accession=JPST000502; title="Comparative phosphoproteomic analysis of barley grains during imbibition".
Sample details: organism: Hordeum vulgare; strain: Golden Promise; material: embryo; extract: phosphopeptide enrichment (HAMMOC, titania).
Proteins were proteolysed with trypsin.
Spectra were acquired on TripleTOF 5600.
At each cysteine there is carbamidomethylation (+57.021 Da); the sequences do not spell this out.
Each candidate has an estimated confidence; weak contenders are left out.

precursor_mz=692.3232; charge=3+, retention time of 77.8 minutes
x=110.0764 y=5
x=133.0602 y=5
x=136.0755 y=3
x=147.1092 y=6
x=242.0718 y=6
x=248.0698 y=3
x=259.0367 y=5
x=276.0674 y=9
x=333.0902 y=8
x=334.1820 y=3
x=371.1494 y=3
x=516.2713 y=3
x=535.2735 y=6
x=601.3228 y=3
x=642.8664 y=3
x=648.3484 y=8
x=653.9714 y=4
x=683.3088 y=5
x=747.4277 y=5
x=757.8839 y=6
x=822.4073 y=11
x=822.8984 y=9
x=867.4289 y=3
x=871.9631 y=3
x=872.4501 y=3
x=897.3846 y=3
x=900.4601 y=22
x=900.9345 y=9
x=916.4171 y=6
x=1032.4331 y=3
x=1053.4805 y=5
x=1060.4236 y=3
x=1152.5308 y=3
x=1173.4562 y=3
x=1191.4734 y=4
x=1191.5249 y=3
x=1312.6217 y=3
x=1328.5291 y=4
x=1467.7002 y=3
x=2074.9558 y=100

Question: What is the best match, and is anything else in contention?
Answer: DCGVEDDRLMHVISDSVK
Match confidence: 99%

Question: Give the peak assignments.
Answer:
- precursor, 2074.96
- y16^2, 900.46
- y14^2, 822.41
- b2, 276.07
- b3, 333.09
- y6, 648.35
- y5, 535.27
- y13^2, 757.88
- y7, 747.43
- b11, 1328.53
- b10, 1191.47
- y11^2, 642.87
- b10-18, 1173.46
- a2, 248.07
- b9, 1060.42

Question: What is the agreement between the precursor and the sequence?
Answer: From the calculated m/z, 692.3226, an error of +0.9 ppm follows.